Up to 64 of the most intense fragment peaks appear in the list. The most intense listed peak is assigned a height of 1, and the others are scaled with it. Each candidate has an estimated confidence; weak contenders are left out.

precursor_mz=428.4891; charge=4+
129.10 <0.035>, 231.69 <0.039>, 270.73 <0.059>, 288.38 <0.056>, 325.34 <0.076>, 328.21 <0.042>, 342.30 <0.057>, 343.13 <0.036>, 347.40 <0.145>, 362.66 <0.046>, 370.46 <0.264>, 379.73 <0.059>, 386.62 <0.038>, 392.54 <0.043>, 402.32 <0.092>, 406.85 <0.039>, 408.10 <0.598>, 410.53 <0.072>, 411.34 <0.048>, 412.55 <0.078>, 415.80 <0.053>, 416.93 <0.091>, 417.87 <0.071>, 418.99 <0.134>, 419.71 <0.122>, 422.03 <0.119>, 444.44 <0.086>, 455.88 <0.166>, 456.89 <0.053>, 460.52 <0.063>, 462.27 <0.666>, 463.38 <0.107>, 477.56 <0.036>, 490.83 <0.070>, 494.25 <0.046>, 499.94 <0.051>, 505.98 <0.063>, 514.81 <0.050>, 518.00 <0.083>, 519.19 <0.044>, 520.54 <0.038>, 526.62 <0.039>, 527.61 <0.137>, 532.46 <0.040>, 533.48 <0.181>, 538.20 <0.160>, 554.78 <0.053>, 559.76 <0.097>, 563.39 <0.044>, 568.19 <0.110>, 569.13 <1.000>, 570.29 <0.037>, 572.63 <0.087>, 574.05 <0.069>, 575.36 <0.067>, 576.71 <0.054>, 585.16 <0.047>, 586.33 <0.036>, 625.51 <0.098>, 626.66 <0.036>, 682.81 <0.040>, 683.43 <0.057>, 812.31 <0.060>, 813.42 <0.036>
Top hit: LKYYDEKPVIDSLK - 0.99
Modifications: none | Elemental formula: C80H127N17O24 | Share of listed intensity explained: 44% | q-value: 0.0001 | Observed mass: 1709.927 Da | Residues the ladder does not order: K2-Y4, K7-V9, S12-K14
What each peak is:
m/z 347.40: y3
m/z 455.88: b11^3
m/z 462.27: y4
m/z 463.38: y4 M+1
m/z 514.81: y9^2
m/z 533.48: y13^3
m/z 559.76: b9-18^2
m/z 568.19: b4
m/z 569.13: b9^2
m/z 572.63: y10^2
m/z 575.36: y5
m/z 625.51: b10^2
m/z 683.43: b5
m/z 812.31: b6
m/z 813.42: b6 M+1

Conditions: Species listed for the study: Bathymodiolus thermophilus and Bathymodiolus azoricus. Conditions of this sample: material: gill tissue. Digest: trypsin. Fragment masses are of low resolution, good to about 0.5 m/z.